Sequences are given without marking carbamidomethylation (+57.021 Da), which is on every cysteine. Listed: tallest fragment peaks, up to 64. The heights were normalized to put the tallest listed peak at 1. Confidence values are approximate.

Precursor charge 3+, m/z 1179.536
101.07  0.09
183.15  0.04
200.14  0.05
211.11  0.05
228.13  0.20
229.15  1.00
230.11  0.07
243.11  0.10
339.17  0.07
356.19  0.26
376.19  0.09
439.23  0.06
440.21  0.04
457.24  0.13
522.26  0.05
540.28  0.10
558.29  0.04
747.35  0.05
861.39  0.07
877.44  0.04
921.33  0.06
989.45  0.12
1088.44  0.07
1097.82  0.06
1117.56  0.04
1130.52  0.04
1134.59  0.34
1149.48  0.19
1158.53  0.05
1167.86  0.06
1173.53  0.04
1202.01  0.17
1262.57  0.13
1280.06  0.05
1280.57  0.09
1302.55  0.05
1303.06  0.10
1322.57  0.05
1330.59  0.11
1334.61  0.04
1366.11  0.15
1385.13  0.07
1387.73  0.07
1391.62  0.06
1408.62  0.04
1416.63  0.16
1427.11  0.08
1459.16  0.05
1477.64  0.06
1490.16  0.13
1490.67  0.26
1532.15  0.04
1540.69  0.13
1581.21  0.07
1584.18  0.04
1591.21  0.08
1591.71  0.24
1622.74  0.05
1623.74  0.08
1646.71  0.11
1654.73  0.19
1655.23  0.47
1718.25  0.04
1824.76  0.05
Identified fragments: 229.15: y2; 376.19: y3; 747.35: y6; 861.39: y7; 989.45: y9; 1149.48: y10; 1262.57: y11; 1391.62: y12; 1202.01: y21++; 1280.06: y22++; 1330.59: y23++; 1366.11: y24++; 1416.63: y25++; 1490.16: y26++; 1540.69: y27++; 1591.21: y28++; 1655.23: y29++; 228.13: b2; 356.19: b3; 457.24: b4; 558.29: b5; 877.44: b8; 1134.59: b10; 1387.73: b13; 1581.21: b28++; 1654.73: b29++; 1532.15: y27-NH3++; 1646.71: y29-NH3++; 211.11: b2-NH3; 339.17: b3-NH3; 439.23: b4-H2O; 440.21: b4-NH3; 540.28: b5-H2O; 1117.56: b10-NH3; 200.14: a2; 1173.53: prec-H2O+++; 230.11: internal QT; 243.11: internal NQ; 101.07: immonium Q; 1280.57: y22++ isotope; 1490.67: y26++ isotope; 1591.71: y28++ isotope
Rank 1: LNQTTFTATRPGVYYGQCSEICGANHSFM(ox)PI
Confidence in the match: very high
Theoretical neutral mass: 3535.5959 Da
Protein match: Cytochrome c oxidase subunit 2 (MT-CO2, P00403)
Precursor neutral mass: 3535.586 Da
Order not shown by the fragments: L1-N2, P11-V13, Y14-S19, G23-A24, H26-F28, P30-I31

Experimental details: The origin of the sample is Homo sapiens. Sample details: clinical group: histologically normal; time: adult; material: liver; extract: SDS-PAGE gel protein fractionation; method: gel fractionation, LTQ Orbitrap Velos; fraction: 08. MS2 fragmentation method: HCD.